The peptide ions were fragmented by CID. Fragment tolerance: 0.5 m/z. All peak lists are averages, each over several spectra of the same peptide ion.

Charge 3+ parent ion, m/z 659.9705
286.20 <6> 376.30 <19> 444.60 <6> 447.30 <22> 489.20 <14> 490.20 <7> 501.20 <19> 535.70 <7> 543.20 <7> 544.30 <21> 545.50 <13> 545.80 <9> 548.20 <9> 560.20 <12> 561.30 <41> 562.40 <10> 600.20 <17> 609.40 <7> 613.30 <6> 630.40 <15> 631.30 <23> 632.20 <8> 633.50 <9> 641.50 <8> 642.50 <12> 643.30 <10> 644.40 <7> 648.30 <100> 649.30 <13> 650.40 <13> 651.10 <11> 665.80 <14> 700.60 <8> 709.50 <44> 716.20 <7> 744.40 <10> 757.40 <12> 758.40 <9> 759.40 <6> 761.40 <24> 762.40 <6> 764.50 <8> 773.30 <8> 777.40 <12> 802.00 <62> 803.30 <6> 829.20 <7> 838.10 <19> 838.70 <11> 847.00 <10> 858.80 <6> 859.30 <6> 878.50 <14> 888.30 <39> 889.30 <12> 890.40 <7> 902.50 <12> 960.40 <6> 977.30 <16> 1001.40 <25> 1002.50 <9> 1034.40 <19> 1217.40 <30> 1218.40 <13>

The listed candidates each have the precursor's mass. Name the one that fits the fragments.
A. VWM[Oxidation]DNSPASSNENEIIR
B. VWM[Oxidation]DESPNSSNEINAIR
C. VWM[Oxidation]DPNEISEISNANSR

Best fit: C

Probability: 0.99
Peak identities: 376.30 y3 +NSR, 447.30 y4 +A, 561.30 y5 +N, 648.30 y6 +S, 761.40 y7 +I, 977.30 y9 +SE, 489.20 y9^2+, 545.80 y10^2+ +I, 716.20 y13^2+ +PNE, 773.30 y14^2+ +D, 847.00 y15^2+ +M[Oxidation], 286.20 b2 +VW, 548.20 b4 +M[Oxidation]D, 888.30 b7 +PNE, 1001.40 b8 +I, 501.20 b8^2+, 1217.40 b10 +SE, 609.40 b10^2+, 665.80 b11^2+ +I, 709.50 b12^2+ +S, 802.00 b14^2+ +NA, 858.80 b15^2+ +N, 902.50 b16^2+ +S, 543.20 y5-H2O, 631.30 y6-NH3, 744.40 y7-NH3, 960.40 y9-NH3, 764.50 y14-H2O^2+, 535.70 b9-H2O^2+, 700.60 b12-H2O^2+, 757.40 b13-H2O^2+, 562.40 y5 M+1, 632.20 y6-NH3 M+1, 649.30 y6 M+1, 762.40 y7 M+1, 889.30 b7 M+1, 1002.50 b8 M+1, 1218.40 b10 M+1